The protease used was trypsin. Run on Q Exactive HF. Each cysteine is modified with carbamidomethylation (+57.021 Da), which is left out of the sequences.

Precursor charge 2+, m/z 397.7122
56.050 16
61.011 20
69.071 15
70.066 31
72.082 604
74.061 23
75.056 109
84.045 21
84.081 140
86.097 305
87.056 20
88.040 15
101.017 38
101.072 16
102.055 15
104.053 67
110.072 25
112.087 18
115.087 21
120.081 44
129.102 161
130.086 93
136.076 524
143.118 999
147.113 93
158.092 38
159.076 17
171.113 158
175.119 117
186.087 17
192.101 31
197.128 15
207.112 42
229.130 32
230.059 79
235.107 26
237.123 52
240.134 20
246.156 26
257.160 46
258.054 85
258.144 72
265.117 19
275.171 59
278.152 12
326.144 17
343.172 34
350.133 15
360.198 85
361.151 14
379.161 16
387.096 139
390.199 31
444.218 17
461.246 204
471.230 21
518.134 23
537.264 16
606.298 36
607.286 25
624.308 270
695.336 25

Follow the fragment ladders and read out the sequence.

From precursor m/z 397.7122 and charge 2+, the neutral mass comes to 793.410 Da.

y-ion series, C-terminus onward, starting at 19.018 (water plus a proton):
y1 175.119: +156.101 = R
y2 246.156: +71.037 = A
y3 360.198: +114.042 = N
y4 461.246: +101.048 = T
y5 624.308: +163.062 = Y
How far from the last y ion to MH+? 170.11 = a gap, perhaps A + V, or G + L/I

Result: [170.11 Da]YTNAR, incomplete where a mass is shown.

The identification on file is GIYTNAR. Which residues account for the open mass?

- GI: calculated 170.106, observed 170.11
Calculated mass 793.408 Da; observed 793.410 Da.

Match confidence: 99%
Interpreted peaks:
175.12 → y1+
246.16 → y2+
360.20 → y3+
461.25 → y4+
624.31 → y5+
171.11 → b2+
158.09 → y1-NH3+
229.13 → y2-NH3+
343.17 → y3-NH3+
444.22 → y4-NH3+
606.30 → y5-H2O+
607.29 → y5-NH3+
143.12 → a2+
186.09 → int NA
237.12 → int YT-CO
265.12 → int YT
361.15 → int YTN-H2O
379.16 → int YTN
74.06 → Imm-T
86.10 → Imm-L/I
87.06 → Imm-N
112.09 → Imm-R-NH3
136.08 → Imm-Y